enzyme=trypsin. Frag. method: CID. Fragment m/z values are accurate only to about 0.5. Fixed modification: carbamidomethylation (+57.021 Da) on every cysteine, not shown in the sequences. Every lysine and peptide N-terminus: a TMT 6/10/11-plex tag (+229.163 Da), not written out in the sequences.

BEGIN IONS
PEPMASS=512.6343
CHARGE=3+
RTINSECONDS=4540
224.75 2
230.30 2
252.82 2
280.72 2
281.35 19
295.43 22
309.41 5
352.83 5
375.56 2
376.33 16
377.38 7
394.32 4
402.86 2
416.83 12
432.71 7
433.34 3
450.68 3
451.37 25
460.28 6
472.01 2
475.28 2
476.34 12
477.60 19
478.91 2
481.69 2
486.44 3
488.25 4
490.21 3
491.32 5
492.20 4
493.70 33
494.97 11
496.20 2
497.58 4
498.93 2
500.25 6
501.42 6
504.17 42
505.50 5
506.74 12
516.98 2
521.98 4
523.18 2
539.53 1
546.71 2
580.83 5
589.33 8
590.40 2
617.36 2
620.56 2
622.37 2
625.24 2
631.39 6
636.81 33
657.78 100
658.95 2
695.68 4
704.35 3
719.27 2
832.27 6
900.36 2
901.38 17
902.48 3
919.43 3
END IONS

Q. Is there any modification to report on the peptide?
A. No, none.

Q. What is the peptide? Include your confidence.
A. TEQMISIQK
Match confidence: 0.99

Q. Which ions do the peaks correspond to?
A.
m/z 376.33: y1
m/z 504.17: y2
m/z 617.36: y3
m/z 704.35: y4
m/z 352.83: y4++
m/z 719.27: b4
m/z 832.27: b5
m/z 416.83: b5++
m/z 919.43: b6
m/z 901.38: b6-H2O
m/z 451.37: b6-H2O++
m/z 506.74: precursor-H2O+++
m/z 902.48: b6-H2O 13C

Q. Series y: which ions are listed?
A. y1, y2, y3 and y4.